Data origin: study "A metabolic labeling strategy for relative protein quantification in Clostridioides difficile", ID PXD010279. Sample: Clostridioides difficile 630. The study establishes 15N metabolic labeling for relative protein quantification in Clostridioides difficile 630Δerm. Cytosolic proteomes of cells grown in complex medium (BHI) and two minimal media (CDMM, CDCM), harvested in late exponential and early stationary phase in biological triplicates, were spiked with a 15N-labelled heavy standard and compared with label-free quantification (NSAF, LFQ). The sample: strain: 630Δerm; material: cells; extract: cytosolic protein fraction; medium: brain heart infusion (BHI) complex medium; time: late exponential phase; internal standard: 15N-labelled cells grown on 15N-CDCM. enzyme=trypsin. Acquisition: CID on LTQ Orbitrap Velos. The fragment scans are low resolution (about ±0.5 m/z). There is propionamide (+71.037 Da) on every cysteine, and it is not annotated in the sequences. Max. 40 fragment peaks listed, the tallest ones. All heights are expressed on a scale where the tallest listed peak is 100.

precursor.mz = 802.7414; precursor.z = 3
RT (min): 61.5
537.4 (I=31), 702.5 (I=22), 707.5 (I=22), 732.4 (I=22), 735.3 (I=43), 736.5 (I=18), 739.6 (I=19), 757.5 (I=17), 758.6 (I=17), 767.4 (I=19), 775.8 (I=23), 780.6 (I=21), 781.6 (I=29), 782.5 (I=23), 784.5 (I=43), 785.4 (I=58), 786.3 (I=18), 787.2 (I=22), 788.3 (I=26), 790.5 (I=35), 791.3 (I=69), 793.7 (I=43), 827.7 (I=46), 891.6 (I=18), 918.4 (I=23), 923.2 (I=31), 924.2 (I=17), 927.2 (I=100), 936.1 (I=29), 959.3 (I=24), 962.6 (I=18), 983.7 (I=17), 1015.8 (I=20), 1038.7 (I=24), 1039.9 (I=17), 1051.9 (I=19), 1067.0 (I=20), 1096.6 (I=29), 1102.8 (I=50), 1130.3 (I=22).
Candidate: GNGVLIAQGPGVTM[+15.9949]GYSLNALSDR
Probability correct: 90%
Mods: oxidation on M14 | Chemical formula: C102H168N30O35S | Share of listed intensity explained: 27% | Backbone bonds with an ion: 8 of 23 | Measured neutral mass: 2405.202 Da | Residues the ladder does not order: G1-L5, G9-G15, Y16-S17, L18-A20, S22-R24
Interpreted peaks: 757.5 (b16-H2O^2+) | 788.3 (y7) | 827.7 (y16^2+) | 891.6 (y17^2+) | 927.2 (y18^2+) | 959.3 (b20^2+) | 983.7 (y19^2+) | 1015.8 (b21^2+) | 1038.7 (y9) | 1039.9 (y9 isotope)